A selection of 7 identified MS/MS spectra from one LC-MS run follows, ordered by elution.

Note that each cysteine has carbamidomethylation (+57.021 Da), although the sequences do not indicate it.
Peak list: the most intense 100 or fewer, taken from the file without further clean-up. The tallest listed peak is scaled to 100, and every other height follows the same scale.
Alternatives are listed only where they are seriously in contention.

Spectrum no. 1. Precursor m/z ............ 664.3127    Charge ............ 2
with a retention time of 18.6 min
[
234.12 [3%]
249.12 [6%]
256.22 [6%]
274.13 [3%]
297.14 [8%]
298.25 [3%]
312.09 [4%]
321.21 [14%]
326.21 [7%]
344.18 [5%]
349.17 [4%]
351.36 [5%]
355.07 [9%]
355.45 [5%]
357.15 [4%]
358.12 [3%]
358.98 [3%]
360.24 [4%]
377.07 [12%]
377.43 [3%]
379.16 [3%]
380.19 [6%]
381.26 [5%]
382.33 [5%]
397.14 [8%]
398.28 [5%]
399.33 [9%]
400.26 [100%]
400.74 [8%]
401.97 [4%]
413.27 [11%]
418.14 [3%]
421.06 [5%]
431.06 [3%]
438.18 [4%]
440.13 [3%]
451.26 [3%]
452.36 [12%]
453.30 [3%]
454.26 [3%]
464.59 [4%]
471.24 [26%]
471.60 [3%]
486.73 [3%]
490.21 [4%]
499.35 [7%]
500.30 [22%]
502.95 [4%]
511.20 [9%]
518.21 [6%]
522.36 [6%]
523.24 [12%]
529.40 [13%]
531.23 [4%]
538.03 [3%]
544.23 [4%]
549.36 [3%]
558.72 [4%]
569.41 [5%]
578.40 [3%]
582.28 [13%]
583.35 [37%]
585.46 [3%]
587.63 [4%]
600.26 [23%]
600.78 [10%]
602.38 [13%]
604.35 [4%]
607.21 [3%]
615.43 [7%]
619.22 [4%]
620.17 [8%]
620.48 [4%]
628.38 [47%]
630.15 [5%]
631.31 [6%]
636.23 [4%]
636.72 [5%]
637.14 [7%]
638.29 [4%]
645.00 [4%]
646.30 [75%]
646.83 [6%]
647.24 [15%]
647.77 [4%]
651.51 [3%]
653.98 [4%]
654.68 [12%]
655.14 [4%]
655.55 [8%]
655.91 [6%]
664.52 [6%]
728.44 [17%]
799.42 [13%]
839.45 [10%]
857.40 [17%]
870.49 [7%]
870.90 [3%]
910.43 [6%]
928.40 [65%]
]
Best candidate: EAEQAAQEAPQR
Conf.: confident
Next best: none in contention
Mods: none
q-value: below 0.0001
Order not shown by the fragments: E1-Q4, Q7-E8, P10-R12
Matched peaks:
400.26 y3
471.24 y4
728.44 y6
799.42 y7
870.49 y8
529.40 b5
857.40 b8
928.40 b9
312.09 b3-H2O
440.13 b4-H2O
511.20 b5-H2O
839.45 b8-H2O
910.43 b9-H2O
582.28 b6-H2O or y5-H2O
583.35 y5-NH3 or b6-NH3
600.26 b6 or y5

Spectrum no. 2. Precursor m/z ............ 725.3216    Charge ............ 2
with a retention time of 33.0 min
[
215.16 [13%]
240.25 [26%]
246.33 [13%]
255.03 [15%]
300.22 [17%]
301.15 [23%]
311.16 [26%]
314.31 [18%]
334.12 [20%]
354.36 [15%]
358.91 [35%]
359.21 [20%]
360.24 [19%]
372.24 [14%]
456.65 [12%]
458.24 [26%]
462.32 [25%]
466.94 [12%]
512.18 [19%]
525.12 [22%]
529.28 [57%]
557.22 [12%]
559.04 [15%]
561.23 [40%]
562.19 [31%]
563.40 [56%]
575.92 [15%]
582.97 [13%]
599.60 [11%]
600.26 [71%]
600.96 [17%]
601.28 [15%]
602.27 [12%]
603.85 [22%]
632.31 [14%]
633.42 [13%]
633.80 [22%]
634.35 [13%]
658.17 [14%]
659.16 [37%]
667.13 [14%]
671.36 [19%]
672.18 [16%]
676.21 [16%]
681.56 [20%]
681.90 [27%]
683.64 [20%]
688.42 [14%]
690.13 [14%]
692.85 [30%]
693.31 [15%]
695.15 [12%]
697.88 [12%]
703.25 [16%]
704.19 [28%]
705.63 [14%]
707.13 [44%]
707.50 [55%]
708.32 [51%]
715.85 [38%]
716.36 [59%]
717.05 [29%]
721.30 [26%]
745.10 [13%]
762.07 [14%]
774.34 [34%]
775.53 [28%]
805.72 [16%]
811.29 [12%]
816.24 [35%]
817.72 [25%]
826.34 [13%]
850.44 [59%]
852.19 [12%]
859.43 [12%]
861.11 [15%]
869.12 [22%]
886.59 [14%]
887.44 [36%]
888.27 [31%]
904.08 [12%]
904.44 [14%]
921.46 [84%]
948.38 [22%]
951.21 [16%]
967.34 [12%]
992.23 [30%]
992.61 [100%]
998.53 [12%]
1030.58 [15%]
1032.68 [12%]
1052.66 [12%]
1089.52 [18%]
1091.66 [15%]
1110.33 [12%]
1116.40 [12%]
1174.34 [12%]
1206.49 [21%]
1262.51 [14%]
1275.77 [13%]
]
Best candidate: NEDVAAESATSEAR
Conf.: confident
Next best: none in contention
Mods: none
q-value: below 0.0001
Order not shown by the fragments: N1-E2, S11-E12, A13-R14
Matched peaks:
246.33 y2
462.32 y4
563.40 y5
721.30 y7
850.44 y8
921.46 y9
992.61 y10
1091.66 y11
1206.49 y12
603.85 y12++
358.91 b3
458.24 b4
529.28 b5
600.26 b6
816.24 b8
887.44 b9
512.18 b5-NH3
716.36 p-H2O++

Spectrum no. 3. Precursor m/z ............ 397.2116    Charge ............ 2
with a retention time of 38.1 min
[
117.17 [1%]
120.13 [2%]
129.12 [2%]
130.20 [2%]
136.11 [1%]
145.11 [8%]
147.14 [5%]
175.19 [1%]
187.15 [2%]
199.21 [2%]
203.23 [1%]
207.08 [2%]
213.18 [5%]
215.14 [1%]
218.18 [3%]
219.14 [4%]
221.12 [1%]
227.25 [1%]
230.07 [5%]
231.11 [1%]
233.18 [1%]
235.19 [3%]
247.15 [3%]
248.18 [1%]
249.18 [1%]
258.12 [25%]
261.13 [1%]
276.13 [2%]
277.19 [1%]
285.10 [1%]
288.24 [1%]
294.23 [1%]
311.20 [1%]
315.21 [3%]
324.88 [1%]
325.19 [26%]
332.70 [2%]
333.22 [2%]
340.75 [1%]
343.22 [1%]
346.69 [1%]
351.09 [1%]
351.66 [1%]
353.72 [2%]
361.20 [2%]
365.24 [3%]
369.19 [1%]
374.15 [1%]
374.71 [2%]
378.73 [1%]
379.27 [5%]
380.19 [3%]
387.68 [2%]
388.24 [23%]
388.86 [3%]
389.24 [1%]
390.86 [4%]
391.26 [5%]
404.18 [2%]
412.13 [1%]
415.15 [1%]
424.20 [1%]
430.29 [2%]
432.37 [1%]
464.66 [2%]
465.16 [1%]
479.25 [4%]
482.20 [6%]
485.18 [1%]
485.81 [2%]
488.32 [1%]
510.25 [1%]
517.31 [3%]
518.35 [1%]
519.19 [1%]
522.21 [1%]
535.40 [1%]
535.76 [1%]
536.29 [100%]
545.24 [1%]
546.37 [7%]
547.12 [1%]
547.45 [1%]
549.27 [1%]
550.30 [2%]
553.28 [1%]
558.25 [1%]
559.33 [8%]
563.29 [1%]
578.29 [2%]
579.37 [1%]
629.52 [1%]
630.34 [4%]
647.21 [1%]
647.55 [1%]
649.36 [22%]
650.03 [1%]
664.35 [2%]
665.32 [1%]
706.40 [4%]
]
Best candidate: SGIGNFAK
Conf.: confident
Next best: none in contention
Mods: none
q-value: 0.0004
Order not shown by the fragments: none
Matched peaks:
147.14 y1
218.18 y2
365.24 y3
479.25 y4
536.29 y5
649.36 y6
325.19 y6++
706.40 y7
145.11 b2
258.12 b3
315.21 b4
129.12 y1-H2O
559.33 b6-NH3
630.34 b7-NH3
230.07 a3
388.24 p-H2O++

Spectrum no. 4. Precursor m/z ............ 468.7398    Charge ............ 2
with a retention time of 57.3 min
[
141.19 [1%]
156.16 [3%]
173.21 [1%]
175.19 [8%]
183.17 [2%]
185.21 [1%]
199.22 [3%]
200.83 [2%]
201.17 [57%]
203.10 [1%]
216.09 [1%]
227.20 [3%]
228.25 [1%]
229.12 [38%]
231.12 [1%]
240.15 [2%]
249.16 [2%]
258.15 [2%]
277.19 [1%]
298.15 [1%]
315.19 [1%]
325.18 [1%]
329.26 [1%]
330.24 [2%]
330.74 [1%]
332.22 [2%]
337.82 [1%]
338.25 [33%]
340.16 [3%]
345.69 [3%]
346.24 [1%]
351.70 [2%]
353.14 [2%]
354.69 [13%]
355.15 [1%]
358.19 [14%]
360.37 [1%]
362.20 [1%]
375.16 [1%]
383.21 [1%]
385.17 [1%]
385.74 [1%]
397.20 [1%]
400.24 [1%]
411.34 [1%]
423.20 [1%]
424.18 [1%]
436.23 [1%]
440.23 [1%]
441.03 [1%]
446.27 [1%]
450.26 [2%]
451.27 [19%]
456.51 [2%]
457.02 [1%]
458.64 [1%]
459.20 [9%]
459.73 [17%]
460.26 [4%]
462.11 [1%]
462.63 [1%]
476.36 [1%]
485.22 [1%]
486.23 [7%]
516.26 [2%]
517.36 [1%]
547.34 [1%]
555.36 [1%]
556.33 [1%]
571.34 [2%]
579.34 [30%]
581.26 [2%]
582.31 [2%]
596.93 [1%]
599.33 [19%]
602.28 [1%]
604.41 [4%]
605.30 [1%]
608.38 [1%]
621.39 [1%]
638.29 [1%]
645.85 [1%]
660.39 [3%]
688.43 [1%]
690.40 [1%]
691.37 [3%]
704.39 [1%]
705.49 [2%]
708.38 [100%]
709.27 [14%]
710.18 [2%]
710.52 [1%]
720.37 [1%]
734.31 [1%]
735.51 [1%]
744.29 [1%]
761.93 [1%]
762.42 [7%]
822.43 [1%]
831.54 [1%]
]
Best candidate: DIEQIYR
Conf.: confident
Next best: none in contention
Mods: none
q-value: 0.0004
Order not shown by the fragments: D1-I2
Matched peaks:
175.19 y1
338.25 y2
451.27 y3
579.34 y4
708.38 y5
354.69 y5++
229.12 b2
358.19 b3
486.23 b4
599.33 b5
762.42 b6
691.37 y5-NH3
345.69 y5-H2O++
340.16 b3-H2O
201.17 a2
459.73 p-H2O++
709.27 y5 13C

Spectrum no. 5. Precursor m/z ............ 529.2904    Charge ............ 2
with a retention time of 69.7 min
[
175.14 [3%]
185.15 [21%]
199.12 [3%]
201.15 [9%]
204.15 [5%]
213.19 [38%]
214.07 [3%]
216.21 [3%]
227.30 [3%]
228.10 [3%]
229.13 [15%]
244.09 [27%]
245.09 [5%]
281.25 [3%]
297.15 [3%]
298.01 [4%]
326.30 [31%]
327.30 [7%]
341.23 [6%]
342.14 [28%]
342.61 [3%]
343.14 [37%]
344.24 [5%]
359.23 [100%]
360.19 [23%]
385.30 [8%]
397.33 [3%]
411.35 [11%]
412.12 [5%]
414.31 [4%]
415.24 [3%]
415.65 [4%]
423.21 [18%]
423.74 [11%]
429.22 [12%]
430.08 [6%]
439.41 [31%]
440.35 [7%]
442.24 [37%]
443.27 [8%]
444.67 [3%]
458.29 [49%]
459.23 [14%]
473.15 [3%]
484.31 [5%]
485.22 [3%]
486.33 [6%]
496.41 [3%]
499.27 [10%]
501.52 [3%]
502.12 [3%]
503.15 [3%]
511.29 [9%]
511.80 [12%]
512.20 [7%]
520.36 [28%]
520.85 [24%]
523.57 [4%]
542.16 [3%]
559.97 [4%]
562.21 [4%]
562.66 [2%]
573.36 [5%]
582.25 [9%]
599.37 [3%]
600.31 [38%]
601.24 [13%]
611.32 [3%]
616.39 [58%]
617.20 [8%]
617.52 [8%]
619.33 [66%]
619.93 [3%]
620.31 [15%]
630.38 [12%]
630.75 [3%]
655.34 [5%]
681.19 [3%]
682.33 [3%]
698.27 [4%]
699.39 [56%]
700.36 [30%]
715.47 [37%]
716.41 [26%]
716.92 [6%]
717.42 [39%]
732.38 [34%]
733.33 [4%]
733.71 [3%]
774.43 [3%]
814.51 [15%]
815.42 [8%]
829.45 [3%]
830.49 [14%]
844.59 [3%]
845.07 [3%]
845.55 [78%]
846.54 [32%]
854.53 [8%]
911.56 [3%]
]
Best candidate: GWVVSAVPSR
Conf.: confident
Next best: none in contention
Mods: none
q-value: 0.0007
Order not shown by the fragments: G1-W2, S5-A6, P8-S9
Matched peaks:
175.14 y1
359.23 y3
458.29 y4
616.39 y6
715.47 y7
814.51 y8
244.09 b2
343.14 b3
442.24 b4
600.31 b6
699.39 b7
341.23 y3-H2O
342.14 y3-NH3
599.37 y6-NH3
582.25 b6-H2O
216.21 a2
414.31 a4
511.29 b5-H2O or y5-H2O
520.36 p-H2O++
360.19 y3 13C
443.27 b4 13C
459.23 y4 13C
601.24 b6 13C
617.20 y6 13C
700.36 b7 13C
815.42 y8 13C

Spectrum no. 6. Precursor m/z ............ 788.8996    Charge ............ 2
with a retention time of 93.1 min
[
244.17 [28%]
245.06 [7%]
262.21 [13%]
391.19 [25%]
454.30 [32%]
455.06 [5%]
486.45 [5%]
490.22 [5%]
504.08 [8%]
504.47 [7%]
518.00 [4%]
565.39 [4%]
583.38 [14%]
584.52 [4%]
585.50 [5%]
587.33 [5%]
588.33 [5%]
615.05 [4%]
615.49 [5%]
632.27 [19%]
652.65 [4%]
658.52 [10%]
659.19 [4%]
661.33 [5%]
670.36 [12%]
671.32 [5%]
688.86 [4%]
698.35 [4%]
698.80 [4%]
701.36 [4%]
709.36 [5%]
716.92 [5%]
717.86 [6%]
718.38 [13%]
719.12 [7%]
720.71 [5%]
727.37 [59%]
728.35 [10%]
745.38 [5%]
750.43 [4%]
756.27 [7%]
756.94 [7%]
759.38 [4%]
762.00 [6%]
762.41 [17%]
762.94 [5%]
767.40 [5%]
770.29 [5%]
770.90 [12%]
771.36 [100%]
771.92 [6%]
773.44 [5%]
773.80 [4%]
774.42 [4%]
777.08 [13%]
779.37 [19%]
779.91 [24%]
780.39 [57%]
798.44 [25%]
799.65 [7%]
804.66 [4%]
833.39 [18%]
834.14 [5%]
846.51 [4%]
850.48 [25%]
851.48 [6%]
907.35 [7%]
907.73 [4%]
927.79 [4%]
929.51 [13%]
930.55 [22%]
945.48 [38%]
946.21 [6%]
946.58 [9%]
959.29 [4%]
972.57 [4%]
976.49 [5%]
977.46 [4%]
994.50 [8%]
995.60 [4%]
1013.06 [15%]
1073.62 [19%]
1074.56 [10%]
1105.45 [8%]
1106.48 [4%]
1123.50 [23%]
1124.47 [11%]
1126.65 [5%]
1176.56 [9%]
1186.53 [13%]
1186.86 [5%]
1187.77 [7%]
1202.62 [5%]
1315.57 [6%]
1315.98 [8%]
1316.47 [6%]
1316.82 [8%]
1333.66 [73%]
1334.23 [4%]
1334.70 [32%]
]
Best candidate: NFELQFAGSEPIPK
Conf.: confident
Next best: none in contention
Mods: none
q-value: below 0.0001
Order not shown by the fragments: N1-F2, P11-I12, P13-K14
Matched peaks:
244.17 y2
454.30 y4
583.38 y5
670.36 y6
727.37 y7
798.44 y8
945.48 y9
1073.62 y10
1186.53 y11
658.52 y12++
262.21 b2
391.19 b3
632.27 b5
779.37 b6
850.48 b7
907.35 b8
994.50 b9
1123.50 b10
1333.66 b12
565.39 y5-H2O
709.36 y7-H2O
762.41 b6-NH3
833.39 b7-NH3
976.49 b9-H2O
1105.45 b10-H2O
1202.62 b11-H2O
779.91 p-H2O++
584.52 y5 13C
671.32 y6 13C
728.35 y7 13C
851.48 b7 13C
995.60 b9 13C
1074.56 y10 13C
1124.47 b10 13C

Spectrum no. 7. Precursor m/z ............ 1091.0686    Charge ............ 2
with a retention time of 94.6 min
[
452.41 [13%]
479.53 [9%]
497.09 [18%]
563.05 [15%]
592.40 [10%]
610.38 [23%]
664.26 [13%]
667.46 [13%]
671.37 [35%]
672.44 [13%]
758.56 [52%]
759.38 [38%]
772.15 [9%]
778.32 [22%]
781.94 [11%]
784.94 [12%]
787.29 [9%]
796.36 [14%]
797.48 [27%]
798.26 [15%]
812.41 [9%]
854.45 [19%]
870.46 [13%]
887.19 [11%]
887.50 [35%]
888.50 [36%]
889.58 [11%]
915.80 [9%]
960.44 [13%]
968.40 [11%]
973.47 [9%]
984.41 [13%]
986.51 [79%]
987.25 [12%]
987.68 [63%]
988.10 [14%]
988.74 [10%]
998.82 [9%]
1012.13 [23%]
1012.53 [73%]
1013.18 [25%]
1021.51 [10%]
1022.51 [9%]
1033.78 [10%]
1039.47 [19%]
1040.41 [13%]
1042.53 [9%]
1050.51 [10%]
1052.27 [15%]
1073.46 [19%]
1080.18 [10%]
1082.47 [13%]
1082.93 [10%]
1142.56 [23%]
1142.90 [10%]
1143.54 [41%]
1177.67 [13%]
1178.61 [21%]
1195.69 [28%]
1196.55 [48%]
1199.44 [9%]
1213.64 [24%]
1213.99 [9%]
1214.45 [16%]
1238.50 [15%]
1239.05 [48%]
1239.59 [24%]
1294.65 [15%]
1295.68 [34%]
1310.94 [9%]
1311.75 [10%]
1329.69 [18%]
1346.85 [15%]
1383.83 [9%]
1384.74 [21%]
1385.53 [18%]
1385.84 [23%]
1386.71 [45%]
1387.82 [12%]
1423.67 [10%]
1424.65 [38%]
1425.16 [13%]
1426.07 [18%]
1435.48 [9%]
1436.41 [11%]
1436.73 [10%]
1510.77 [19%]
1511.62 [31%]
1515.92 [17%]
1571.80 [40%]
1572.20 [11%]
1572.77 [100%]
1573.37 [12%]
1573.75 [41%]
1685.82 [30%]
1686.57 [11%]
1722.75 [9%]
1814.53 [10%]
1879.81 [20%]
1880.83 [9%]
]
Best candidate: ASPLGAIGEGDAGVVESPTGLGVK
Conf.: fairly confident
Next best: none in contention
Mods: none
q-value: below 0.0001
Order not shown by the fragments: A1-S2, P3-I7, G10-D11, G13-V14, P18-K24
Matched peaks:
671.37 y7
758.56 y8
887.50 y9
986.51 y10
1142.56 y12
1213.64 y13
1385.84 y15
1571.80 y17
1012.53 y22++
610.38 b7
667.46 b8
796.36 b9
968.40 b11
1039.47 b12
1294.65 b15
1423.67 b16
1510.77 b17
870.46 y9-NH3
592.40 b7-H2O
1021.51 b12-H2O
1177.67 b14-H2O
1195.69 b14 or y13-H2O
672.44 y7 13C
1040.41 b12 13C

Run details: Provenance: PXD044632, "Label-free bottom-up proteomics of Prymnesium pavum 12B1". Source species: Prymnesium parvum. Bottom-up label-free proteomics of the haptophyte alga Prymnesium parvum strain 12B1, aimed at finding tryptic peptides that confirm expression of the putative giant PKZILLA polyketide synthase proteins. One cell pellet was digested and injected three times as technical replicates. Sample details: strain: 12B1; material: lyophilized cell pellet; extract: tryptic peptides (urea/SDS lysate). For digestion, trypsin was used. Precursors were fragmented using CID; instrument: Orbitrap Fusion. Fragment m/z values are accurate only to about 0.5.